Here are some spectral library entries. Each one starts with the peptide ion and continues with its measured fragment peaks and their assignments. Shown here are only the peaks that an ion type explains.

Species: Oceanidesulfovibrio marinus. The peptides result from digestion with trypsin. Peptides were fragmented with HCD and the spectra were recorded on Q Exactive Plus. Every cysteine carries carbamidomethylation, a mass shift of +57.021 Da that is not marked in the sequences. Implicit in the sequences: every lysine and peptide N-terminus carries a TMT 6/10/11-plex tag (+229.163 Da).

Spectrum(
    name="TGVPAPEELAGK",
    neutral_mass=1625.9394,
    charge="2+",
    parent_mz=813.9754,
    msms=[(230.17, 260, "intact tag"), (303.22, 26, "a1"), (331.22, 99, "b1"), (356.14, 23, "int PEE"), (376.27, 100, "y1"), (388.24, 232, "b2"), (433.30, 168, "y2"), (459.31, 360, "a3"), (486.78, 61, "y7²⁺"), (487.31, 999, "b3"), (504.33, 116, "y3"), (570.83, 30, "y9²⁺"), (617.42, 80, "y4"), (627.40, 38, "a5"), (655.40, 170, "b5"), (746.46, 47, "y5"), (804.97, 77, "parent-H2O²⁺"), (805.47, 91, "parent-NH3²⁺"), (881.49, 24, "b7"), (972.56, 219, "y7"), (1010.54, 36, "b8"), (1043.59, 29, "y8"), (1123.62, 32, "b9"), (1140.65, 600, "y9"), (1194.65, 25, "b10"), (1296.74, 46, "y11")]
)
Conf.: near certain, 99%

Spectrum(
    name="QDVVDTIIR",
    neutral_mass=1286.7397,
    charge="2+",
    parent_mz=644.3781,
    msms=[(158.09, 75, "y1-NH3"), (175.12, 566, "y1"), (230.17, 999, "intact tag"), (271.18, 98, "y2-NH3"), (358.23, 90, "b1"), (473.26, 243, "b2"), (502.33, 497, "y4"), (572.32, 84, "b3"), (786.42, 335, "b5"), (815.50, 121, "y7"), (887.47, 116, "b6"), (1113.64, 86, "b8")]
)
Conf.: near certain, 99%

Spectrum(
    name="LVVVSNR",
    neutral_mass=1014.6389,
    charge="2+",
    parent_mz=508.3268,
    msms=[(112.09, 113, "Imm-R-NH3"), (158.09, 171, "y1-NH3"), (175.12, 741, "y1"), (230.17, 999, "intact tag"), (272.13, 135, "y2-NH3"), (315.26, 225, "a1"), (343.25, 467, "b1"), (359.17, 131, "y3-NH3"), (442.32, 328, "b2"), (475.26, 79, "y4"), (499.32, 185, "parent-H2O²⁺"), (499.81, 357, "parent-NH3²⁺"), (541.39, 473, "b3"), (574.33, 179, "y5"), (640.46, 314, "b4"), (673.40, 371, "y6"), (727.49, 155, "b5")]
)
Conf.: near certain, 99%